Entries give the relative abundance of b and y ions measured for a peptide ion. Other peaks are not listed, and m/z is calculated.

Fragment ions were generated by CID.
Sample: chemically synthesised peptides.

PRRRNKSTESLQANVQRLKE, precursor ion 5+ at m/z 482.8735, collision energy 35
148.060=2 <y1>;
189.459=1 <b4³⁺>;
195.123=1 <y3²⁺>;
225.138=1 <y5³⁺>;
227.474=1 <b5³⁺>;
254.161=1 <b2>;
258.161=1 <y6³⁺>;
270.172=1 <b6³⁺>;
273.174=1 <y4²⁺>;
276.155=2 <y2>;
283.685=1 <b4²⁺>;
296.175=1 <y7³⁺>;
299.183=1 <b7³⁺>;
319.854=1 <y8³⁺>;
332.865=1 <b8³⁺>;
337.203=1 <y5²⁺>;
340.707=2 <b5²⁺>;
362.540=1 <y9³⁺>;
375.879=19 <b9³⁺>;
386.737=4 <y6²⁺>;
389.239=3 <y3>;
400.235=3 <y10³⁺>;
404.890=15 <b10³⁺>;
410.262=2 <b3>;
429.246=1 <y11³⁺>;
442.585=100 <b11³⁺>;
443.759=10 <y7²⁺>;
448.270=10 <b7²⁺>;
472.260=8 <y12³⁺>;
479.277=1 <y8²⁺>;
498.794=1 <b8²⁺>;
508.950=25 <b13³⁺>;
534.953=28 <y14³⁺>;
543.307=29 <y9²⁺>;
545.341=5 <y4>;
546.964=30 <b14³⁺>;
563.315=7 <b9²⁺>;
577.651=1 <y15³⁺>;
579.987=5 <b15³⁺>;
599.849=6 <y10²⁺>;
606.831=3 <b10²⁺>;
615.666=1 <y16³⁺>;
622.673=1 <b16³⁺>;
643.365=7 <y11²⁺>;
663.373=9 <b11²⁺>;
667.699=1 <y17³⁺>;
673.399=9 <y5>;
674.707=5 <b17³⁺>;
680.406=1 <b5>;
712.402=2 <b18³⁺>;
719.733=1 <y18³⁺>;
727.403=3 <b12²⁺>;
755.100=1 <b19³⁺>;
758.410=1 <y13²⁺>;
762.921=2 <b13²⁺>;
771.767=1 <y19³⁺>;
772.468=4 <y6>;
801.926=1 <y14²⁺>;
819.943=2 <b14²⁺>;
869.477=1 <b15²⁺>;
886.510=1 <y7>;
895.533=1 <b7>;
933.506=1 <b16²⁺>;
957.548=1 <y8>;
1011.557=1 <b17²⁺>;
1085.606=1 <y9>;
1125.624=1 <b9>;
1198.690=1 <y10>

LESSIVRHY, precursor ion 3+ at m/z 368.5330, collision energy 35
182.081=10 <y1>;
238.124=1 <y3²⁺>;
243.134=5 <b2>;
287.658=1 <y4²⁺>;
344.200=1 <y5²⁺>;
387.716=2 <y6²⁺>;
417.198=1 <b4>;
431.233=33 <y7²⁺>;
475.241=1 <y3>;
495.754=100 <y8²⁺>;
530.282=1 <b5>;
574.310=1 <y4>;
687.394=1 <y5>;
774.426=1 <y6>

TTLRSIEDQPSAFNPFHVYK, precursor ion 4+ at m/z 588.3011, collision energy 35
203.103=5 <b2>;
205.126=1 <y3²⁺>;
236.648=1 <b4²⁺>;
264.146=1 <y6³⁺>;
273.655=1 <y4²⁺>;
280.164=1 <b5²⁺>;
302.161=1 <y7³⁺>;
310.176=3 <y2>;
316.187=1 <b3>;
336.706=3 <b6²⁺>;
347.190=1 <y5²⁺>;
351.184=1 <y8³⁺>;
395.716=6 <y6²⁺>;
401.227=8 <b7²⁺>;
409.245=2 <y3>;
436.224=100 <y11³⁺>;
452.737=4 <y7²⁺>;
458.740=11 <b8²⁺>;
472.288=3 <b4>;
517.253=9 <y13³⁺>;
522.770=76 <b9²⁺>;
526.272=11 <y8²⁺>;
546.303=4 <y4>;
559.320=3 <b5>;
560.267=5 <y14³⁺>;
561.790=8 <y9²⁺>;
571.296=14 <b10²⁺>;
597.962=2 <y15³⁺>;
605.306=7 <y10²⁺>;
614.812=2 <b11²⁺>;
647.987=1 <b17³⁺>;
650.331=2 <b12²⁺>;
653.833=95 <y11²⁺>;
672.404=8 <b6>;
679.006=5 <y17³⁺>;
693.372=3 <y5>;
716.701=2 <y18³⁺>;
717.862=19 <y12²⁺>;
735.364=3 <b19³⁺>;
750.383=7 <y19³⁺>;
775.375=17 <y13²⁺>;
780.886=2 <b14²⁺>;
790.425=8 <y6>;
801.446=14 <b7>;
839.897=11 <y14²⁺>;
896.439=1 <y15²⁺>;
902.947=1 <b16²⁺>;
904.468=2 <y7>;
916.473=5 <b8>;
939.955=1 <y16²⁺>;
971.476=1 <b17²⁺>;
1018.005=1 <y17²⁺>;
1021.010=1 <b18²⁺>;
1044.532=18 <b9>;
1051.536=1 <y8>;
1074.547=1 <y18²⁺>;
1102.542=1 <b19²⁺>;
1122.573=1 <y9>;
1125.071=1 <y19²⁺>;
1141.585=1 <b10>;
1209.605=1 <y10>;
1228.617=1 <b11>;
1306.658=1 <y11>

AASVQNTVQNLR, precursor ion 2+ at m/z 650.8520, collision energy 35
230.114=4 <b3>;
288.203=16 <y2>;
329.182=10 <b4>;
402.246=52 <y3>;
457.241=17 <b5>;
486.765=18 <y8²⁺>;
530.305=100 <y4>;
536.299=19 <y9²⁺>;
571.283=48 <b6>;
579.815=40 <y10²⁺>;
615.333=11 <y11²⁺>;
629.373=66 <y5>;
672.331=10 <b7>;
730.421=38 <y6>;
771.400=19 <b8>;
844.464=100 <y7>;
899.458=18 <b9>;
972.522=91 <y8>;
1013.501=11 <b10>;
1071.591=6 <y9>;
1126.585=19 <b11>;
1158.623=3 <y10>

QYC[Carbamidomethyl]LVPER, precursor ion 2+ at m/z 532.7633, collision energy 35
175.119=1 <y1>;
292.129=3 <b2>;
304.162=1 <y2>;
307.187=1 <y5²⁺>;
387.202=2 <y6²⁺>;
401.214=100 <y3>;
452.160=3 <b3>;
468.734=1 <y7²⁺>;
500.283=19 <y4>;
565.244=3 <b4>;
613.367=9 <y5>;
664.312=12 <b5>;
761.365=1 <b6>;
773.397=11 <y6>;
890.408=1 <b7>;
936.461=1 <y7>

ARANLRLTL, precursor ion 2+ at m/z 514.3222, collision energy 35
207.116=1 <b4²⁺>;
228.146=19 <b2>;
233.150=20 <y2>;
251.671=1 <y4²⁺>;
263.658=1 <b5²⁺>;
299.183=4 <b3>;
308.213=1 <y5²⁺>;
341.709=100 <b6²⁺>;
346.234=2 <y3>;
365.235=1 <y6²⁺>;
398.251=16 <b7²⁺>;
413.226=25 <b4>;
448.775=50 <b8²⁺>;
478.804=8 <y8²⁺>;
502.335=16 <y4>;
526.310=21 <b5>;
615.419=14 <y5>;
682.411=2 <b6>;
729.462=26 <y6>;
795.495=1 <b7>;
800.499=95 <y7>;
896.542=2 <b8>;
956.600=1 <y8>

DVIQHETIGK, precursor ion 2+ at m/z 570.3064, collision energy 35
204.134=13 <y2>;
215.103=18 <b2>;
274.158=1 <y5²⁺>;
297.156=1 <b5²⁺>;
317.218=9 <y3>;
328.187=12 <b3>;
342.687=4 <y6²⁺>;
406.717=6 <y7²⁺>;
412.201=1 <b7²⁺>;
418.266=20 <y4>;
456.245=3 <b4>;
463.259=100 <y8²⁺>;
468.743=2 <b8²⁺>;
497.254=2 <b9²⁺>;
512.793=32 <y9²⁺>;
547.309=25 <y5>;
593.304=9 <b5>;
684.367=64 <y6>;
722.347=15 <b6>;
812.426=47 <y7>;
823.394=10 <b7>;
925.510=22 <y8>;
936.479=19 <b8>;
993.500=12 <b9>

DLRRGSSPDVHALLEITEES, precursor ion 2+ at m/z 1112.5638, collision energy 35
364.135=1 <y3>;
385.219=1 <b3>;
465.183=1 <y4>;
541.320=1 <b4>;
542.281=1 <b10²⁺>;
571.290=1 <y10²⁺>;
578.267=1 <y5>;
598.342=1 <b5>;
610.810=1 <b11²⁺>;
646.329=2 <b12²⁺>;
678.338=1 <y12²⁺>;
685.374=1 <b6>;
702.871=2 <b13²⁺>;
707.309=1 <y6>;
759.413=4 <b14²⁺>;
770.380=1 <y14²⁺>;
772.406=2 <b7>;
820.393=1 <y7>;
823.934=18 <b15²⁺>;
842.407=1 <y16²⁺>;
869.459=7 <b8>;
880.476=4 <b16²⁺>;
920.458=1 <y17²⁺>;
933.478=2 <y8>;
984.486=26 <b9>;
995.521=17 <b18²⁺>;
998.508=4 <y18²⁺>;
1004.515=2 <y9>;
1055.050=100 <y19²⁺>;
1060.043=30 <b19²⁺>;
1083.554=4 <b10>;
1141.573=2 <y10>;
1220.613=2 <b11>;
1240.642=18 <y11>;
1291.650=1 <b12>;
1355.669=1 <y12>;
1404.734=1 <b13>;
1452.722=2 <y13>;
1517.818=1 <b14>;
1539.754=1 <y14>;
1626.786=1 <y15>;
1646.861=1 <b15>;
1683.807=1 <y16>;
1759.945=1 <b16>;
1839.908=1 <y17>

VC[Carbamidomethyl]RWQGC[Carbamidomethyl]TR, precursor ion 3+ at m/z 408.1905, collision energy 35
138.587=1 <y2²⁺>;
175.119=1 <y1>;
208.607=1 <b3²⁺>;
218.602=1 <y3²⁺>;
247.113=1 <y4²⁺>;
260.106=4 <b2>;
276.167=2 <y2>;
301.647=6 <b4²⁺>;
311.142=1 <y5²⁺>;
365.676=11 <b5²⁺>;
394.187=2 <b6²⁺>;
404.182=1 <y6²⁺>;
416.207=2 <b3>;
436.197=3 <y3>;
474.202=5 <b7²⁺>;
482.233=28 <y7²⁺>;
493.219=26 <y4>;
562.248=100 <y8²⁺>;
602.287=2 <b4>;
621.277=2 <y5>;
730.345=1 <b5>;
787.367=1 <b6>;
807.357=1 <y6>;
947.397=1 <b7>

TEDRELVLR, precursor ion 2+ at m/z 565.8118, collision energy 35
175.119=6 <y1>;
231.098=1 <b2>;
288.203=3 <y2>;
315.203=1 <y5²⁺>;
316.138=1 <b5²⁺>;
346.124=1 <b3>;
372.680=1 <b6²⁺>;
387.271=4 <y3>;
393.253=57 <y6²⁺>;
422.214=1 <b7²⁺>;
450.767=100 <y7²⁺>;
500.355=10 <y4>;
502.226=4 <b4>;
515.288=2 <y8²⁺>;
629.398=9 <y5>;
631.268=5 <b5>;
744.352=4 <b6>;
785.499=1 <y6>;
843.421=13 <b7>;
900.526=1 <y7>;
956.505=18 <b8>;
1029.569=1 <y8>

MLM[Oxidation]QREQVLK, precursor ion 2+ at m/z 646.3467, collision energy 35
245.132=8 <b2>;
260.197=14 <y2>;
308.687=2 <y5²⁺>;
338.667=4 <b5²⁺>;
359.265=6 <y3>;
392.167=4 <b3>;
403.188=1 <b6²⁺>;
450.767=6 <y7²⁺>;
467.218=28 <b7²⁺>;
487.324=24 <y4>;
516.752=48 <b8²⁺>;
520.226=13 <b4>;
524.284=31 <y8²⁺>;
573.294=33 <b9²⁺>;
580.826=16 <y9²⁺>;
616.366=100 <y5>;
676.327=22 <b5>;
772.468=5 <y6>;
805.370=28 <b6>;
900.526=7 <y7>;
933.428=22 <b7>;
1032.496=71 <b8>;
1047.562=9 <y8>;
1145.581=67 <b9>

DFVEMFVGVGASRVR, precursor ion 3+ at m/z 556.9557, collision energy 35
175.119=3 <y1>;
215.648=1 <y3²⁺>;
263.103=23 <b2>;
274.187=1 <y2>;
294.682=1 <y5²⁺>;
323.193=1 <y6²⁺>;
362.171=11 <b3>;
372.727=2 <y7²⁺>;
401.238=5 <y8²⁺>;
430.288=1 <y3>;
450.772=5 <y9²⁺>;
491.214=5 <b4>;
517.320=1 <y4>;
524.307=11 <y10²⁺>;
588.358=1 <y5>;
589.827=22 <y11²⁺>;
622.254=8 <b5>;
645.379=2 <y6>;
654.348=69 <y12²⁺>;
698.340=1 <b13²⁺>;
703.882=100 <y13²⁺>;
744.448=1 <y7>;
747.874=1 <b14²⁺>;
769.323=2 <b6>;
777.417=3 <y14²⁺>;
801.469=1 <y8>;
868.391=1 <b7>;
900.537=1 <y9>;
925.412=1 <b8>;
1024.481=1 <b9>;
1081.502=1 <b10>;
1239.571=1 <b12>

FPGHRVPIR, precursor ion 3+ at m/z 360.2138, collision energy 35
175.119=6 <y1>;
193.132=2 <y3²⁺>;
220.108=1 <b4²⁺>;
242.666=3 <y4²⁺>;
245.128=7 <b2>;
288.203=3 <y2>;
298.159=4 <b5²⁺>;
302.150=3 <b3>;
320.716=4 <y5²⁺>;
347.693=42 <b6²⁺>;
385.256=13 <y3>;
389.246=12 <y6²⁺>;
396.219=2 <b7²⁺>;
417.756=92 <y7²⁺>;
439.209=5 <b4>;
452.761=7 <b8²⁺>;
466.283=100 <y8²⁺>;
595.310=1 <b5>;
694.378=1 <b6>;
777.484=1 <y6>;
791.431=1 <b7>;
834.506=1 <y7>